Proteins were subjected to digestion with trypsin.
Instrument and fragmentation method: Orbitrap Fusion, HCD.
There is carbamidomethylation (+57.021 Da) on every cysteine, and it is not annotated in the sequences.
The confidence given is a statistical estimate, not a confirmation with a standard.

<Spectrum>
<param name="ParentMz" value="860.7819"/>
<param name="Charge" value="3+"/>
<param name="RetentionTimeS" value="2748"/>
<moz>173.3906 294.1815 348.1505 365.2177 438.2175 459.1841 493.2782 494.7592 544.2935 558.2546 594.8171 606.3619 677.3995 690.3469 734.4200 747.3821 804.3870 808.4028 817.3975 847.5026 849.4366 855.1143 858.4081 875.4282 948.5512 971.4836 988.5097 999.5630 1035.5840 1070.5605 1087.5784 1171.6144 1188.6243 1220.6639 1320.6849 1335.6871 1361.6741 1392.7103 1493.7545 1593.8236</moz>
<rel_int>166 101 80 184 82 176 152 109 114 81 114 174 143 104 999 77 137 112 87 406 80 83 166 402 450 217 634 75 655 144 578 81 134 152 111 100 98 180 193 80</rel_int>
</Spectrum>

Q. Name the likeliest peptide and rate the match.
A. YPNTTINAIVTGDGQSTLGALQAFK
Confidence: almost certain, 99%

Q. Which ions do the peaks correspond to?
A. {"734.4200": "y7", "1035.5840": "y10", "988.5097": "b9", "1087.5784": "b10", "948.5512": "y9", "847.5026": "y8", "875.4282": "b8", "971.4836": "b9-NH3", "1493.7545": "y15", "365.2177": "y3", "1392.7103": "y14", "459.1841": "b4-NH3", "606.3619": "y5", "858.4081": "b8-NH3", "493.2782": "y4", "1220.6639": "y12", "1070.5605": "b10-NH3", "677.3995": "y6", "804.3870": "b7", "1188.6243": "b11", "690.3469": "b6", "294.1815": "y2", "1335.6871": "y13", "855.1143": "p-NH3³⁺", "747.3821": "y15²⁺"}

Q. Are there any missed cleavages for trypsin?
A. None.

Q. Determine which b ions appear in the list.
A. b6, b7, b8, b9, b10 and b11.

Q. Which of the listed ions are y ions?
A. y2, y3, y4, y5, y6, y7, y8, y9, y10, y12, y13, y14 and y15.

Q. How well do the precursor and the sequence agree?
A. That is an error of +0.3 ppm, since the calculated m/z is 860.7817.